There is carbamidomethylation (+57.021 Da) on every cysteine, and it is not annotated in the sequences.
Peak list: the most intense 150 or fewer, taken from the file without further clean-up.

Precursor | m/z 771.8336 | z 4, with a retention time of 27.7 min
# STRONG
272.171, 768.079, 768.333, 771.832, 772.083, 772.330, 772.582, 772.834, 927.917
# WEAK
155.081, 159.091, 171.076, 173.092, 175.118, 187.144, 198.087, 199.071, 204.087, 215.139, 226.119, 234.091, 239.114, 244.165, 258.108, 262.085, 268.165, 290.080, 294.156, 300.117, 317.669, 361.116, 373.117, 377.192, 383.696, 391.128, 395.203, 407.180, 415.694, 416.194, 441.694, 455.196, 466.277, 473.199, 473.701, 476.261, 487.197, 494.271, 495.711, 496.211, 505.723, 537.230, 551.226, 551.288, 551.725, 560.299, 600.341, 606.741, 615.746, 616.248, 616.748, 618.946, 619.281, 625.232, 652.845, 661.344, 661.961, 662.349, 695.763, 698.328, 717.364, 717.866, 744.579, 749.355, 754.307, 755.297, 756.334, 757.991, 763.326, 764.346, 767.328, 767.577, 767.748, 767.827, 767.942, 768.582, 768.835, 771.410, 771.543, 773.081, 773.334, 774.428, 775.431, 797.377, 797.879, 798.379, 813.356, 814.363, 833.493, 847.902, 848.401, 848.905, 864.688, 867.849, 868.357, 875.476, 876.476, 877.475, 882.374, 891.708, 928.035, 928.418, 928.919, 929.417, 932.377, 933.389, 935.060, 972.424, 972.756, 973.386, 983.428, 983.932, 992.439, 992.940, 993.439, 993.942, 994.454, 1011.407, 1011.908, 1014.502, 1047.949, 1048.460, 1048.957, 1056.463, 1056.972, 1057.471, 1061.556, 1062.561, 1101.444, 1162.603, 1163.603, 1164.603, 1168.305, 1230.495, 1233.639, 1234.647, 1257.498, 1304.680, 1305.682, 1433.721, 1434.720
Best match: VGHTVGM[Oxidation]DCQECTCEAATWTLTCRPK
Confidence: 99%
Formula: C124H198N38O44S5; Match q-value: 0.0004; Neutral mass: 3083.305 Da; Residues whose order the peaks leave open: V1-H3, C23-R24, P25-K26
Assignments:
mz,ion
772.330,precursor++++ M+2
772.083,precursor++++ M+1
771.832,precursor++++
772.582,precursor++++ M+3
768.333,precursor-NH3++++ M+3
768.079,precursor-NH3++++ M+2
927.917,y15++
767.827,precursor-NH3++++ M+1
928.418,y15++ M+1
992.940,y16++ M+1
767.577,precursor-NH3++++
875.476,y7+
992.439,y16++
615.746,b11++
159.091,Imm-W
847.902,y14++
661.344,y5+
928.919,y15++ M+2
993.439,y16++ M+2
767.328,precursor-H2O++++
1061.556,y8+
1162.603,y9+
848.401,y14++ M+1
797.377,y13++
797.879,y13++ M+1
774.428,y6+
813.356,b8+
1233.639,y10+
494.271,b5+
551.226,b10++
616.248,b11++ M+1
395.203,b4+
1163.603,y9+ M+1
1056.463,y17++
262.085,CT internal
1062.561,y8+ M+1
294.156,b3+
1304.680,y11+
1056.972,y17++ M+1
618.946,y15+++
290.080,EC internal
698.328,b7+
993.942,y16++ M+3
1048.460,y17-NH3++ M+1
848.905,y14++ M+2
1047.949,y17-NH3++
876.476,y7+ M+1
798.379,y13++ M+2
551.288,b6+
1234.647,y10+ M+1
695.763,b12++
361.116,CEA internal
476.261,b5-H2O+
929.417,y15++ M+3
407.180,b8++
973.386,b9+
652.845,y11++
487.197,b9++
560.299,y4+
983.428,y16-H2O++
717.866,y12++ M+1
1101.444,b10+
662.349,y5+ M+1
983.932,y16-H2O++ M+1
814.363,b8+ M+1
173.092,AT internal
775.431,y6+ M+1
377.192,b4-H2O+
1057.471,y17++ M+2
619.281,y15+++ M+1
244.165,y2+
258.108,QE internal
1305.682,y11+ M+1
749.355,b8-CH4SO+
717.364,y12++
1433.721,y12+
551.725,b10++ M+1
1048.957,y17-NH3++ M+2
1164.603,y9+ M+2
239.114,HT internal
606.741,b11-H2O++
155.081,AT-H2O internal
1434.720,y12+ M+1
187.144,TL-CO internal
234.091,CT-CO internal
1230.495,b11+
757.991,y18+++
466.277,a5+
616.748,b11++ M+2
373.117,ECT-H2O internal
391.128,ECT internal
877.475,y7+ M+2
661.961,y16+++
215.139,TL internal

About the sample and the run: Digestion was done with trypsin. Fragmentation mode: HCD.